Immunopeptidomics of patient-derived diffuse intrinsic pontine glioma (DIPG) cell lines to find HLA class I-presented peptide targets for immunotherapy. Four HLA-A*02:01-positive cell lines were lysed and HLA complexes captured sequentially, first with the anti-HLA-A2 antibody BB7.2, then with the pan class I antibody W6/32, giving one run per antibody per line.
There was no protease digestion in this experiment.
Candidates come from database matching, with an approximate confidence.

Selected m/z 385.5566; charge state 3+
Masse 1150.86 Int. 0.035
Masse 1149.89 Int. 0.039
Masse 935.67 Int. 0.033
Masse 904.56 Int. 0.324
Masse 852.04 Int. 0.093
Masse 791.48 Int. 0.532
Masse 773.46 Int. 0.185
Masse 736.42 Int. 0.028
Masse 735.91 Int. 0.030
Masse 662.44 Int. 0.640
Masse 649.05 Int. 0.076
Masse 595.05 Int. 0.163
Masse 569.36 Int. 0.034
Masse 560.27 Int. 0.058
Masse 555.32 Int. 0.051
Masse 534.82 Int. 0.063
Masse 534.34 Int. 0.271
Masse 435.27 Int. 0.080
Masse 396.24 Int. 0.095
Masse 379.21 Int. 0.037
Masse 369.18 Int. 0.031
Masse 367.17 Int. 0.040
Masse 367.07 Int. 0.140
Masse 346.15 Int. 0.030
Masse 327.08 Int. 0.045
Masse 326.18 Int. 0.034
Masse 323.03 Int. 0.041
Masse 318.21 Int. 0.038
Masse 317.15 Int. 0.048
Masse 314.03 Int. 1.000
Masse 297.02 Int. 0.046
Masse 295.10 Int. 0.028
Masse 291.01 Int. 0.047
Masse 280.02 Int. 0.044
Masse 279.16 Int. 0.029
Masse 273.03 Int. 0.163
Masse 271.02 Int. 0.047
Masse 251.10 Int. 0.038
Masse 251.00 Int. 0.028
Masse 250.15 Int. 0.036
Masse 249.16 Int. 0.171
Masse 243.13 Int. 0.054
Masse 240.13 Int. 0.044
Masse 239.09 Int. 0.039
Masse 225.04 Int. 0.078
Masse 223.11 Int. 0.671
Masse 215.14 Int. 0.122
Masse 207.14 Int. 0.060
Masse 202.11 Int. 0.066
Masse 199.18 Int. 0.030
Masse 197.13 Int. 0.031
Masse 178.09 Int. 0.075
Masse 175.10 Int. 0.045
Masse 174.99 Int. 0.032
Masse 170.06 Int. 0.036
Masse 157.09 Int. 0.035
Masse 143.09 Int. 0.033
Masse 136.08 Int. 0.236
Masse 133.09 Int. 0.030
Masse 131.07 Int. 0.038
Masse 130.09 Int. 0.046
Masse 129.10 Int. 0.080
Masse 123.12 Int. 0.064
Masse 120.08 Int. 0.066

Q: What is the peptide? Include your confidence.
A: SYIEKVRFL (99%)

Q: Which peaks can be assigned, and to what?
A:
223.11 a2
662.44 y5
791.48 y6
904.56 y7
534.34 y4
136.08 imm(Y)
773.46 y6-H2O
215.14 internal IE-CO
396.24 y6++
435.27 y3
243.13 internal IE
251.10 b2

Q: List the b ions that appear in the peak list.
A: b2.

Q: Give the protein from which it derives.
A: Glial fibrillary acidic protein (GFAP, P14136), residues 82 to 90.